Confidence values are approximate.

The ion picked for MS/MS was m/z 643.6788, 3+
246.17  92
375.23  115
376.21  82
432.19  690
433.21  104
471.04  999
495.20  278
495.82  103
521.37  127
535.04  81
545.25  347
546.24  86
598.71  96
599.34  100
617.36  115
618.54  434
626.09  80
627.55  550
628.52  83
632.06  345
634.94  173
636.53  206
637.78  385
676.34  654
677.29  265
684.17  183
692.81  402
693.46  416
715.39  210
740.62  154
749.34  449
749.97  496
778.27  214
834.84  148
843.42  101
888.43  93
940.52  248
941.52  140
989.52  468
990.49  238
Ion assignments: 246.17 is y2 +AR, 375.23 is y3 +E, 432.19 is y4 +G, 545.25 is y5 +I, 715.39 is y7 +GL, 843.42 is y8 +Q, 940.52 is y9 +P, 471.04 is y9 2+, 521.37 is y10 2+ +T, 627.55 is y12 2+ +PD, 676.34 is b4, 888.43 is b6 +PD, 989.52 is b7 +T, 495.20 is b7 2+, 636.53 is b10 2+ +PQG, 692.81 is b11 2+ +L, 749.34 is b12 2+ +I, 778.27 is b13 2+ +G, 740.62 is b12-H2O 2+, 684.17 is y13 2+ or b11-H2O 2+, 637.78 is p-H2O 3+, 433.21 is y4 isotope, 546.24 is y5 isotope, 677.29 is b4 isotope, 941.52 is y9 isotope, 990.49 is b7 isotope
Potential peptides:
1) [+229.1629]-GFELPDTPQGLIGEAR	99%
Modified residues: a TMT 6/10/11-plex tag on the N-terminus; Monoisotopic mass: 1928.0206 Da; Share of listed intensity explained: 74%; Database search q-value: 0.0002; Protein match: Endoglin (Eng, A0ABK0LGP3); Taxon: Rattus norvegicus; Observed mass: 1928.015 Da

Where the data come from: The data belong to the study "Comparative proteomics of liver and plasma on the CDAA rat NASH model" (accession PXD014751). Species of origin: Rattus norvegicus. Recorded for this sample: strain: Han Wistar (RjHan:WI); time: 12 weeks on diet; diet: CDAA and CSAA animals mixed in one TMT plex. The peptides result from digestion with trypsin. The peptide ions were fragmented by CID; the mass spectrometer was Orbitrap Fusion Lumos. Fragment m/z values are accurate only to about 0.5.